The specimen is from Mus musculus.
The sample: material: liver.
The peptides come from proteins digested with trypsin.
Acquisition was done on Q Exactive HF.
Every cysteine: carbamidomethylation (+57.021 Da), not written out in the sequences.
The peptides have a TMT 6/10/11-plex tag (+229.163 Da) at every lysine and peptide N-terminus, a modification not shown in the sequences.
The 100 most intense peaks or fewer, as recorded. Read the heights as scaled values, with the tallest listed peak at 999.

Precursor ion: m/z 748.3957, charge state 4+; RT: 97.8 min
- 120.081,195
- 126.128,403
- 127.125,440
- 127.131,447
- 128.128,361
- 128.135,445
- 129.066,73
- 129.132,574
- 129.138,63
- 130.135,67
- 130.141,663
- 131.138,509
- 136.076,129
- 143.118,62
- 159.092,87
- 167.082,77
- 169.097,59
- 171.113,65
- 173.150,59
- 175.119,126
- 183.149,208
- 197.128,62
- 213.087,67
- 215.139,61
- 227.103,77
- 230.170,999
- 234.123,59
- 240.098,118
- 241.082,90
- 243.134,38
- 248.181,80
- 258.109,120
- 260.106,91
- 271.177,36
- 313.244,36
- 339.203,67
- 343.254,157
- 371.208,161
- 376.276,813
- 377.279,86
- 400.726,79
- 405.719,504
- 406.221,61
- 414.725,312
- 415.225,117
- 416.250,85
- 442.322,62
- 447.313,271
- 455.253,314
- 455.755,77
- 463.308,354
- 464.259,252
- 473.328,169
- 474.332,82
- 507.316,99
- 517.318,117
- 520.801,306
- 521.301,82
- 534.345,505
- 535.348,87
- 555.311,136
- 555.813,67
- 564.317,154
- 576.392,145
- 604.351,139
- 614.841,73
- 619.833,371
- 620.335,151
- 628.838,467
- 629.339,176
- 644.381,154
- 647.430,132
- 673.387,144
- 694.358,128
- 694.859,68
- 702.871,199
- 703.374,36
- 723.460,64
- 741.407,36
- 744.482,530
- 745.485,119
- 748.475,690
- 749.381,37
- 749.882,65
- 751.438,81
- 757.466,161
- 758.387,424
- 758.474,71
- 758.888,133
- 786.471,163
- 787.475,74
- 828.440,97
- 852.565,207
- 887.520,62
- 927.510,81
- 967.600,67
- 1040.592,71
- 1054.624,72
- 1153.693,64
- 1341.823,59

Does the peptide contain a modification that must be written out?
None.

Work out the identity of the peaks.
m/z 126.128: reporter ion
m/z 127.125: reporter ion
m/z 127.131: reporter ion
m/z 128.128: reporter ion
m/z 128.135: reporter ion
m/z 129.132: reporter ion
m/z 129.138: reporter ion
m/z 130.135: reporter ion
m/z 130.141: reporter ion
m/z 131.138: reporter ion
m/z 215.139: int. IE-CO
m/z 230.170: whole tag
m/z 240.098: int. EQ-H2O
m/z 243.134: int. IE
m/z 258.109: int. EQ
m/z 260.106: int. MQ
m/z 371.208: b5++
m/z 376.276: y1
m/z 377.279: y1 13C
m/z 405.719: b6-H2O++
m/z 406.221: b6-H2O++ 13C
m/z 414.725: b6++
m/z 415.225: b6++ 13C
m/z 447.313: y2
m/z 455.253: b7-H2O++
m/z 455.755: b7-H2O++ 13C
m/z 464.259: b7++
m/z 517.318: b3
m/z 520.801: b8++
m/z 521.301: b8++ 13C
m/z 534.345: y3
m/z 535.348: y3 13C
m/z 555.311: b9-H2O++
m/z 555.813: b9-H2O++ 13C
m/z 564.317: b9++
m/z 604.351: b4
m/z 619.833: b10-H2O++
m/z 620.335: b10-H2O++ 13C
m/z 628.838: b10++
m/z 629.339: b10++ 13C
m/z 647.430: y4
m/z 694.358: b11++
m/z 694.859: b11++ 13C
m/z 741.407: b5
m/z 744.482: y5
m/z 745.485: y5 13C
m/z 758.387: b12++
m/z 758.888: b12++ 13C
m/z 828.440: b6
m/z 927.510: b7
m/z 1040.592: b8

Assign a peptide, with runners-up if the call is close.
* SSISHSVLSEMQMIEQETPLSAK (very high)

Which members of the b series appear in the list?
b3, b4, b5, b6, b7, b8, b9, b10, b11 and b12.

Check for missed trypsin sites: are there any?
Zero.

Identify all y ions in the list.
y1, y2, y3, y4 and y5.